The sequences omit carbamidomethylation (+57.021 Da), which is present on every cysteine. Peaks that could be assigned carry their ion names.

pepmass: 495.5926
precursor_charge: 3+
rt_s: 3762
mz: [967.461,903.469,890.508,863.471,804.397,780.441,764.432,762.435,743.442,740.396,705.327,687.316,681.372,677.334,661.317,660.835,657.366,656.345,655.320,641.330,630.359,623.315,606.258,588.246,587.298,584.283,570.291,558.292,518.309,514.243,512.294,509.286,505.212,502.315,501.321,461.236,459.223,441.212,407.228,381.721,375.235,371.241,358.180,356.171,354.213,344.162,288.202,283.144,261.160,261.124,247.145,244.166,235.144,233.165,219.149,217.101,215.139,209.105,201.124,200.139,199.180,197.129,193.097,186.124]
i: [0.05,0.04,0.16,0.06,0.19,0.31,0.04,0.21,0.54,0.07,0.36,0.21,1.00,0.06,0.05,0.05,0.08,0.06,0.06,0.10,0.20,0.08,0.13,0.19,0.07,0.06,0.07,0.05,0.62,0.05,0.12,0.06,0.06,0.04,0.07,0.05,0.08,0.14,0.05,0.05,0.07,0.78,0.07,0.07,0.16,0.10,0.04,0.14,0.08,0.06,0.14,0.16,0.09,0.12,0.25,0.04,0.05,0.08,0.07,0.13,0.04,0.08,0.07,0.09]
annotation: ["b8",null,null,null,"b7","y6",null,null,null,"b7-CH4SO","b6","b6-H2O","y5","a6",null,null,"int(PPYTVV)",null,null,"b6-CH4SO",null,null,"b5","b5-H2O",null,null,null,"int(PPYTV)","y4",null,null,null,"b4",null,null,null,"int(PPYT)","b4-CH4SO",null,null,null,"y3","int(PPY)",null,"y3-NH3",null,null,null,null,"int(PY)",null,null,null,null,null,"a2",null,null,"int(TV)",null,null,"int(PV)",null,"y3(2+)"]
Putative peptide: M[Oxidation]PPYTVVYFPVR [secure, 99%]
Modified residues: oxidation on M1; Chemical formula: C72H105N15O17S; Monoisotopic mass: 1483.7534 Da; Mass error: +1.8 ppm; Intensity explained: 57%; Protein: Glutathione S-transferase P (GSTP1, P09211); Protein's organism: Homo sapiens; Stretches of unproven order: M1-Y4, P10-R12

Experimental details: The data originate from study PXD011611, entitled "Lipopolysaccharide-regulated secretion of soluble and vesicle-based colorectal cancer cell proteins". organism=Homo sapiens. Sample details: health: colorectal cancer. enzyme=trypsin. How were the spectra acquired? On Q Exactive, using HCD.